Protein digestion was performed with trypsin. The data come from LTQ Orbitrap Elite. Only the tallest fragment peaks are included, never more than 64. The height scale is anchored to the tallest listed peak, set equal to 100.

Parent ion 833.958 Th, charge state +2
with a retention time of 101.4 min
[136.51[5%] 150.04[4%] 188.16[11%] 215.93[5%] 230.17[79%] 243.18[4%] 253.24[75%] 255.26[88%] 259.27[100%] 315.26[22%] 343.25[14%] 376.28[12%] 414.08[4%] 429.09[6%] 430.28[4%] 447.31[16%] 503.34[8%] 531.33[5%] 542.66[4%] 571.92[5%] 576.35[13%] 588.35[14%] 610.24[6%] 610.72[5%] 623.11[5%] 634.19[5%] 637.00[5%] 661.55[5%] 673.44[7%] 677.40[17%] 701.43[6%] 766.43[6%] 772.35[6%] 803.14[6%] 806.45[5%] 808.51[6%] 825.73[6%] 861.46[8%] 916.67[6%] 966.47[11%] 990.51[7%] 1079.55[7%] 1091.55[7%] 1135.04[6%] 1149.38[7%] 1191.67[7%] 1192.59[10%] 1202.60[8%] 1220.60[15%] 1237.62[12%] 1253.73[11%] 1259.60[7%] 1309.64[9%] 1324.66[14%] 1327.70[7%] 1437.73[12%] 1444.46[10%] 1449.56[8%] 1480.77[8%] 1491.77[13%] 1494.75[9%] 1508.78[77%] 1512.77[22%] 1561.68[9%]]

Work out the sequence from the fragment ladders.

Precursor m/z 833.958, charge 2+, neutral mass 1665.901 Da.

Reading the y ions from the C-terminus, with water plus a proton (19.018) as the start:
y1 376.28: +357.26 = K(+229.16)
y2 447.31: +71.03 = A
y3 576.35: +129.04 = E
y4 677.40: +101.05 = T
y5 806.45: +129.05 = E
y6 966.47: +160.02 = C(+57.02)
y7 1079.55: +113.08 = L/I
y9 1237.62: +158.07 = a gap that may be A + S, or G + T (this step gives no order)
y10 1324.66: +87.04 = S
Gap between the last y ion and the whole peptide (MH+): 342.25 = L/I with the terminal +229.16

b ladder (N-terminus first), start = proton (1.007):
b1 343.25: +342.24 = L/I with the terminal +229.16
b2 430.28: +87.03 = S
b3 531.33: +101.05 = T
b4 588.35: +57.02 = G
b5 701.43: +113.08 = L/I
b6 861.46: +160.03 = C(+57.02)
b7 990.51: +129.05 = E
b8 1091.55: +101.04 = T
b9 1220.60: +129.05 = E
Last b ion to MH+ minus water: 428.30 = a gap that may be A + K(+229.16) (this step gives no order)

Spectrum assigned to (tmt)-LSTGLC(cam)ETEAK(tmt) (calc. 1665.901 Da). The steps do not tell L from I, so the letters chosen there are not shown by the ladders.

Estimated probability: 0.99
Annotated peaks: whole tag 230.17, a1 315.26, b1 343.25, y1 376.28, b2 430.28, y2 447.31, a3 503.34, b3 531.33, y3 576.35, b4 588.35, a5 673.44, y4 677.40, b5 701.43, y5 806.45, b6 861.46, y6 966.47, b7 990.51, y7 1079.55, b8 1091.55, b9 1220.60, y9 1237.62, y10 1324.66